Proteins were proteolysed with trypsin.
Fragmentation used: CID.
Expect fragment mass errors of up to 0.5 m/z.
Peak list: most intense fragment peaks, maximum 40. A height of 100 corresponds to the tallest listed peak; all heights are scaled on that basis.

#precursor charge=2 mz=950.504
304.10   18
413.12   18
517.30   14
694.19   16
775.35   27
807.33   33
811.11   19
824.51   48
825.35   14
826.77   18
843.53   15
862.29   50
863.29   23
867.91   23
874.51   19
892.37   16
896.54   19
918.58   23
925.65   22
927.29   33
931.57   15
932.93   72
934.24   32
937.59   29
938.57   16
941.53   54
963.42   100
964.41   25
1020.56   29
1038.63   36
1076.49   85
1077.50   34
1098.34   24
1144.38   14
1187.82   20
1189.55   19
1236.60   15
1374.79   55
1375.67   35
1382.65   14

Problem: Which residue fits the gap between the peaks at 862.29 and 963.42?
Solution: Between the peaks lies a gap of 101.13, matching threonine (T), for which the residue mass is 101.05.

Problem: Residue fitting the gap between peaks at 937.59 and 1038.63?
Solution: The separation is 101.04, consistent with threonine (T) at residue mass 101.05.

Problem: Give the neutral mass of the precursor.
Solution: 1898.993 Da, the result of (m/z minus 1.00728) times 2.

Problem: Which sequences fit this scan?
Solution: IADILGQLLTSEENVER
Probability: 99%
Alternatives: -

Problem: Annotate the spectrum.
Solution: 304.10 y(2), 413.12 b(4), 517.30 y(4), 775.35 y(6), 824.51 b(8), 825.35 b(8) isotope, 862.29 y(7), 863.29 y(7) isotope, 937.59 b(9), 938.57 b(9) isotope, 941.53 parent-H2O²⁺, 963.42 y(8), 964.41 y(8) isotope, 1020.56 b(10)-H2O, 1038.63 b(10), 1076.49 y(9), 1077.50 y(9) isotope, 1189.55 y(10), 1236.60 b(12)-H2O, 1374.79 y(12), 1375.67 y(12) isotope